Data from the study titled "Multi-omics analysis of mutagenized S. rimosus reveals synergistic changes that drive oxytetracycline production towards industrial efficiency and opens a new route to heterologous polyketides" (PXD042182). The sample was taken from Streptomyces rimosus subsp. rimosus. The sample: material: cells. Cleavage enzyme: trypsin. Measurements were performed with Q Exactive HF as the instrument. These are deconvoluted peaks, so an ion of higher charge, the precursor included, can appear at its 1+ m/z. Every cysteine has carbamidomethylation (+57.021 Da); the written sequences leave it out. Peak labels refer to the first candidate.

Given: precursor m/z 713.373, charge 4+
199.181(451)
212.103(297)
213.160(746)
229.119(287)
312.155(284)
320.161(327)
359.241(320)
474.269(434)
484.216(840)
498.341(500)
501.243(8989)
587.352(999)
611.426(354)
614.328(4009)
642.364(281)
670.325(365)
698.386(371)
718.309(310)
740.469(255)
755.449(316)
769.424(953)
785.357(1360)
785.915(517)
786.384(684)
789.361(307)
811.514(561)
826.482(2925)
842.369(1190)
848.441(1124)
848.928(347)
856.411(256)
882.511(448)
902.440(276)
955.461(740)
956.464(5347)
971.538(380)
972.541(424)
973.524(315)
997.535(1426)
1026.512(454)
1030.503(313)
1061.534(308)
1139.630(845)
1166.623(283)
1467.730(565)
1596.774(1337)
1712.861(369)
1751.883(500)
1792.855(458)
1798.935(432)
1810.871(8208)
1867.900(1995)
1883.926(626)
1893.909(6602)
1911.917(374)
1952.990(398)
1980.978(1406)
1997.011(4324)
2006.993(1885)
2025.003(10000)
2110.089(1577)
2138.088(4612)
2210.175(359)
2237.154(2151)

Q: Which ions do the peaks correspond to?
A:
- y4, 501.243
- y5 +I, 614.328
- y7 +IV, 826.482
- b6, 670.325
- b7 +D, 785.357
- b8 +G, 842.369
- b9 +I, 955.461
- b14, 1467.730
- b15 +E, 1596.774
- b17 +VD, 1810.871
- b18 +T, 1911.917
- b18^2+, 956.464
- b19 +L, 2025.003
- b20 +I, 2138.088
- b21 +V, 2237.154
- y4-NH3, 484.216
- b17-H2O, 1792.855
- b18-H2O, 1893.909
- b19-H2O, 2006.993
- b22-H2O^2+, 1166.623
- a18, 1883.926
- a19, 1997.011
- a20, 2110.089
- PN internal, 212.103
- IV internal, 213.160
- EV internal, 229.119

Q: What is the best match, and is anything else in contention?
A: {"RANQAEDGIAGLRDEVDTLIVIPNDR": "99%"}

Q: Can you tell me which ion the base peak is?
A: The signal at m/z 2025.003 corresponds to b19, namely the first 19 residues (RANQAEDGIAGLRDEVDTL), charge 1+.

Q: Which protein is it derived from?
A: Cell division protein FtsZ (ftsZ, A0ABY3Z883), residues 140 to 165.

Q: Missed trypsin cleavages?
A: 2, on the C-terminal side of R1 and R13.